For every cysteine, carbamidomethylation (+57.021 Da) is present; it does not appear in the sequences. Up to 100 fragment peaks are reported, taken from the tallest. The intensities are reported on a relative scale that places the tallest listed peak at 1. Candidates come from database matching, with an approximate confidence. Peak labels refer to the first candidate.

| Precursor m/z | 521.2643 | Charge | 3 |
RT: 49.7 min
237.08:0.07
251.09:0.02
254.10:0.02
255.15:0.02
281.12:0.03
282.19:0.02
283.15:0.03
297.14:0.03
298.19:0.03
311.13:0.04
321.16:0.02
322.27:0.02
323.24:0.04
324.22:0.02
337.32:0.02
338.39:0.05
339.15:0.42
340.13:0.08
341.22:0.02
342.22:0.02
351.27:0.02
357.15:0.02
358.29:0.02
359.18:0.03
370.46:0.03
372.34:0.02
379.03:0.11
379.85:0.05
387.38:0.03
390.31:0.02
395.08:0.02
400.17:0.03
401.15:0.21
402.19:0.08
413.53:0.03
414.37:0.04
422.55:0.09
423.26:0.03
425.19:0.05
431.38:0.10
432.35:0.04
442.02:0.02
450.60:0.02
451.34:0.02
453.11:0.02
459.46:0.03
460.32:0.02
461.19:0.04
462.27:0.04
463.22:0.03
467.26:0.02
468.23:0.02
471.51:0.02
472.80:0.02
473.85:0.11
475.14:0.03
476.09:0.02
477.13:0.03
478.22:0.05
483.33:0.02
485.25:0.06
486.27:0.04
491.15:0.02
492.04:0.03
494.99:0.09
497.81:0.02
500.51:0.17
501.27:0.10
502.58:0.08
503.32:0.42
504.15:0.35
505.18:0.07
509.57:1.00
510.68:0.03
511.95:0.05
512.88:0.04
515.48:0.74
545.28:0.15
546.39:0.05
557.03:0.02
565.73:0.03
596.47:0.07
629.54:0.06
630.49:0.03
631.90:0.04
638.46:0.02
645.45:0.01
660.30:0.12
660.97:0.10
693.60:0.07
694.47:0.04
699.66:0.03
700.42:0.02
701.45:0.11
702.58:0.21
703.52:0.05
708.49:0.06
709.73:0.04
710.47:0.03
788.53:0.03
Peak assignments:
  545.28 y5
  701.45 y7
  788.53 y8
  702.58 y14(2+)
  502.58 y15(3+)
  431.38 b9(2+)
  509.57 b11(2+)
  500.51 b11-H2O(2+)
  515.48 parent-H2O(3+)
  546.39 y5 M+1
Match: GTSDKNNGSGVLEGVK
Posterior probability: 98%
Formula: C63H108N20O26
Theoretical neutral mass: 1560.7744 Da
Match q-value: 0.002
Observed mass: 1560.771 Da
Stretches of unproven order: S3-G8, G10-V11, L12-K16

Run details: Organism: Borreliella burgdorferi. Sample conditions: run type: fraction series; strain: B31-5A4; material: cell lysate; medium: BSK-II medium; extract: glycerol gradient 10-40% fraction; fraction: fraction 3. Proteolysis: trypsin. Fragmentation by CID; spectra measured on LTQ Orbitrap Velos. Fragment masses are of low resolution, good to about 0.5 m/z.